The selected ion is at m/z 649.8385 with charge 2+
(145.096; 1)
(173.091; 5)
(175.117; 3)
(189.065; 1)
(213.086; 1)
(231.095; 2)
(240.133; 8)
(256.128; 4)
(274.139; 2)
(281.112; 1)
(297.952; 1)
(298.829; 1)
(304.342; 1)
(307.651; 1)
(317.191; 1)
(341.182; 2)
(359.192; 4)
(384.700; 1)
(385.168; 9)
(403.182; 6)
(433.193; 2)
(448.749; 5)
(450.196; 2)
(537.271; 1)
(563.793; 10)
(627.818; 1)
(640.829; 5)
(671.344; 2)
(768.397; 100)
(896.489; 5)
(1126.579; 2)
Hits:
1. TATEKPGPAEAAR 99%
PTMs: none
Molecular formula: C54H91N17O20
Calculated monoisotopic mass: 1297.6626 Da
Share of listed intensity explained: 89%
Bond coverage: 7 of 12
From protein: NADPH:adrenodoxin oxidoreductase, mitochondrial (FDXR, P22570)
Protein positions: 283-295
Organism: Homo sapiens
Neutral mass: 1297.662 Da
Order not shown by the fragments: T1-A2, G7-E10
Peak labels: y1 +R 175.117, y3 +AA 317.191, y7 671.344, y8 +P 768.397, y8++ 384.700, y9 +K 896.489, y9++ 448.749, y11 +TE 1126.579, y11++ 563.793, b2 +TA 173.091, b3 +T 274.139, b4 +E 403.182, b3-H2O 256.128, b4-H2O 385.168, a2 145.096, parent-H2O++ 640.829, int(TE-H2O) 213.086, int(TE) 231.095, int(TEK-H2O) 341.182, int(TEK) 359.192

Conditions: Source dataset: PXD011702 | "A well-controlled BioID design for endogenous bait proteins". The sample was taken from Homo sapiens. Digested with trypsin. The spectra were recorded on Q Exactive. Peaks come from MaxQuant's processed lists, in which most multiply charged fragments are given as 1+.